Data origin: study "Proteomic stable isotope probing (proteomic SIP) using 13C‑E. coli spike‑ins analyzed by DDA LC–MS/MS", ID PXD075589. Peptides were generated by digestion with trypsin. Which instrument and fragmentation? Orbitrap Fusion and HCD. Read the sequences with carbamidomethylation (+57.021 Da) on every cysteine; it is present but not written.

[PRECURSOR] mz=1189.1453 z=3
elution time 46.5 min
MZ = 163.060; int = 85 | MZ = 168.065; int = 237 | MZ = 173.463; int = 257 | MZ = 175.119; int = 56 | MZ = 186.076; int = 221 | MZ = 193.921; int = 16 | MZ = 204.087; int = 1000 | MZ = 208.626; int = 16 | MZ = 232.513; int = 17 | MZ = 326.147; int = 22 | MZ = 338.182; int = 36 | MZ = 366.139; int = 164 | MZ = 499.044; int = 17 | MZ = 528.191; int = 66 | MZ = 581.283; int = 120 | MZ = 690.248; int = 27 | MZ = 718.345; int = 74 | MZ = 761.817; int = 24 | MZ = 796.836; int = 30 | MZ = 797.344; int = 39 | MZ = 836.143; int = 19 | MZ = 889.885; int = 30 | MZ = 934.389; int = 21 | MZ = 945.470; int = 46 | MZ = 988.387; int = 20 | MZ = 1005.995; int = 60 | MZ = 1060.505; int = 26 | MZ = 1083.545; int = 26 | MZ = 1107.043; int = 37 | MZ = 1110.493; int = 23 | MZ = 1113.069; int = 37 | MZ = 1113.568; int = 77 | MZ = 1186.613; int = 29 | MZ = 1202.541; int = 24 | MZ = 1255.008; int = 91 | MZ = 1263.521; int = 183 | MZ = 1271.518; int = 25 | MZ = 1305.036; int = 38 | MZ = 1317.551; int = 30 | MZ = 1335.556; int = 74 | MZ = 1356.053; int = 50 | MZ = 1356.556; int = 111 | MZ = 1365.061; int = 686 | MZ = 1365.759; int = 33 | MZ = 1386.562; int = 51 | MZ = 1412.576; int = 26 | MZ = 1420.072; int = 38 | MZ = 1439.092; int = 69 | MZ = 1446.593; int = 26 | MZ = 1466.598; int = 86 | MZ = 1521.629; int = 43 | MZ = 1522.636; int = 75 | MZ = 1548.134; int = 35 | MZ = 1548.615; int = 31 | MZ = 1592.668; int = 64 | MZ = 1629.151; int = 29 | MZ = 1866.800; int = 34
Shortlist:
  STENNDSSVAWCDDNLHGWYR carrying about 1038 Da of N-glycan of unsettled composition, taking the precursor as the M+1 isotope peak [0.90]
Assigned peaks: y(1) (175.119); y(2) (338.182); y(4) (581.283); y(5) (718.345); y(7) (945.470); y(8) (1060.505); y(10) (1335.556); y(11) (1521.629); y(12) (1592.668); y(12)^2+ (796.836); y(14)^2+ (889.885); y(10)-H2O (1317.551); b(10)-NH3 (988.387); HexNAc-2H2O (168.065); HexNAc-H2O (186.076); HexNAc (204.087); HexHexNAc (366.139); Hex2HexNAc (528.191); Y0^2+ (1263.521); Y1^2+ (1365.061); Y2^2+ (1466.598); y(12)^2+ iso1 (797.344); y(11) iso1 (1522.636)